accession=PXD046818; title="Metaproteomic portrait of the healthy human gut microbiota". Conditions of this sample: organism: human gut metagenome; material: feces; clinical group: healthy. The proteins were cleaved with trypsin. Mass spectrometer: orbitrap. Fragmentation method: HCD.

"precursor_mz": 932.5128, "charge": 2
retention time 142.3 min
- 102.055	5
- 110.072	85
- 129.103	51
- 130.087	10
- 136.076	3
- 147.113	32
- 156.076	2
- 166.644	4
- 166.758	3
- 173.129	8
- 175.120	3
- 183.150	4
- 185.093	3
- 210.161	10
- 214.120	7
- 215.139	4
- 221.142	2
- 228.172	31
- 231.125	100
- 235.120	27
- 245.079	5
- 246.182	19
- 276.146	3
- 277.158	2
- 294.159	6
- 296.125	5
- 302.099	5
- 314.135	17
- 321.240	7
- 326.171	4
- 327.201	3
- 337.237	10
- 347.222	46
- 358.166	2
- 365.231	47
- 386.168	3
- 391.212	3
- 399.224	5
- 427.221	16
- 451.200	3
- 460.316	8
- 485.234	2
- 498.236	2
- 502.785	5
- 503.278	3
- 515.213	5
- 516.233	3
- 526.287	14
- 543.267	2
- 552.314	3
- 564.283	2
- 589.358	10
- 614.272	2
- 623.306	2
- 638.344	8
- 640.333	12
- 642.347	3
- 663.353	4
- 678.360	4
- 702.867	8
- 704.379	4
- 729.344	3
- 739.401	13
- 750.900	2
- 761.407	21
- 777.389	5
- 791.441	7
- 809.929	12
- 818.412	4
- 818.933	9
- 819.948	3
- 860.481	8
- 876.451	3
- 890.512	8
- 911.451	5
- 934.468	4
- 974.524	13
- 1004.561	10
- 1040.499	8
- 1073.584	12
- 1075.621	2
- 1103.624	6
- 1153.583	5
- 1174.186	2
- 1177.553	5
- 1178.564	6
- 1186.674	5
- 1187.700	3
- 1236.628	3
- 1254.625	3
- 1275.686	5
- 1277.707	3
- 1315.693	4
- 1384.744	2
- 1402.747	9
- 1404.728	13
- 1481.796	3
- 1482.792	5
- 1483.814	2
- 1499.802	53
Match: VKHPSEIVNVGDEITVK - 0.99
Molecular formula: C82H138N22O27
Theoretical neutral mass: 1863.0102 Da
Share of listed intensity explained: 72%
Backbone bonds with an ion: 13 of 16
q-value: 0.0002
Precursor neutral mass: 1863.011 Da
Order not fixed by the main ion series: V1-K2, S5-E6, I14-T15
Fragment assignments:
* 147.113 = y1
* 246.182 = y2
* 460.316 = y4
* 589.358 = y5
* 704.379 = y6
* 761.407 = y7
* 860.481 = y8
* 974.524 = y9
* 1073.584 = y10
* 1186.674 = y11
* 1402.747 = y13
* 1499.802 = y14
* 818.933 = y15(2+)
* 228.172 = b2
* 365.231 = b3
* 678.360 = b6
* 791.441 = b7
* 890.512 = b8
* 1004.561 = b9
* 502.785 = b9(2+)
* 1103.624 = b10
* 552.314 = b10(2+)
* 1275.686 = b12
* 638.344 = b12(2+)
* 1404.728 = b13
* 702.867 = b13(2+)
* 809.929 = b15(2+)
* 129.103 = y1-H2O
* 130.087 = y1-NH3
* 1384.744 = y13-H2O
* 1481.796 = y14-H2O
* 1482.792 = y14-NH3
* 210.161 = b2-H2O
* 347.222 = b3-H2O
* 750.900 = b14-NH3(2+)
* 337.237 = a3
* 185.093 = internal PS
* 214.120 = internal VN
* 215.139 = internal IT
* 235.120 = internal HP
* 245.079 = internal DE
* 296.125 = internal PSE-H2O
* 302.099 = internal GDE
* 314.135 = internal PSE
* 386.168 = internal NVGD
* 427.221 = internal PSEI
* 526.287 = internal PSEIV
* 640.333 = internal PSEIVN
* 102.055 = imm. E
* 110.072 = imm. H